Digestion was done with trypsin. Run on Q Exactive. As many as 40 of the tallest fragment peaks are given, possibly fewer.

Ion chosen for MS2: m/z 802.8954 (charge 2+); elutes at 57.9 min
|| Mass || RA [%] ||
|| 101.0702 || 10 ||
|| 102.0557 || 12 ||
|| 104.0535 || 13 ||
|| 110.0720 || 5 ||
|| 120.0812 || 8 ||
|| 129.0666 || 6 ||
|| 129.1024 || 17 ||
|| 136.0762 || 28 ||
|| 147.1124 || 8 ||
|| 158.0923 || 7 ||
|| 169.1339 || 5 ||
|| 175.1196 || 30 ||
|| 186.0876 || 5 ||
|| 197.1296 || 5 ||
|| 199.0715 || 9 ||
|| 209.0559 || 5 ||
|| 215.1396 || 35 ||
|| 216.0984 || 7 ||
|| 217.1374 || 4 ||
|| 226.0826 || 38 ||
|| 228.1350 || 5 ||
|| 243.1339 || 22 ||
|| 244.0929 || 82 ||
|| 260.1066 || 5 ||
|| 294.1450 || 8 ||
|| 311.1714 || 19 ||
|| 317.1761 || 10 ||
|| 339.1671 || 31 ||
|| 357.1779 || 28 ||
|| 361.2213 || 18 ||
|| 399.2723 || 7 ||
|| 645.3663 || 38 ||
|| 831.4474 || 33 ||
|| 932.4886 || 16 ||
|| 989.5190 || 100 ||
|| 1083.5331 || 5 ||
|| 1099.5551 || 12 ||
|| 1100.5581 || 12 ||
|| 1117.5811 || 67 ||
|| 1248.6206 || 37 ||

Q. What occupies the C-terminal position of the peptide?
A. Arginine, i.e. R.

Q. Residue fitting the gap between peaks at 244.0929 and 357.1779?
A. Observed difference: 113.0850. Matching residue: leucine or isoleucine (L/I). Residue mass: 113.0841.

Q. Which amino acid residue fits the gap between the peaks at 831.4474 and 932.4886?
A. Here the gap is 101.0412, a match for threonine (T) with its residue mass of 101.0477.

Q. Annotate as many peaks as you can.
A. [(101.0702, "Imm-Q"), (102.0557, "a1"), (104.0535, "Imm-M"), (158.0923, "y1-NH3"), (175.1196, "y1"), (186.0876, "QG internal"), (216.0984, "a2"), (226.0826, "b2-H2O"), (228.1350, "NL internal"), (244.0929, "b2"), (260.1066, "MQ internal"), (339.1671, "b3-H2O"), (357.1779, "b3"), (361.2213, "y3"), (645.3663, "y6"), (831.4474, "y7"), (932.4886, "y8"), (989.5190, "y9"), (1099.5551, "y10-H2O"), (1100.5581, "y10-NH3"), (1117.5811, "y10"), (1248.6206, "y11")]

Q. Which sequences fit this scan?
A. ENLMQGTWGNISVR
P(correct): 99%

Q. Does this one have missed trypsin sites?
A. It has none.

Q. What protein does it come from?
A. Putative L-ribulose-5-phosphate 4-epimerase (TPHV1_80108, A0A0B7H281, Treponema phagedenis), residues 239 to 252 (shared; other genes: 1).

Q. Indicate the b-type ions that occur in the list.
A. b2 and b3.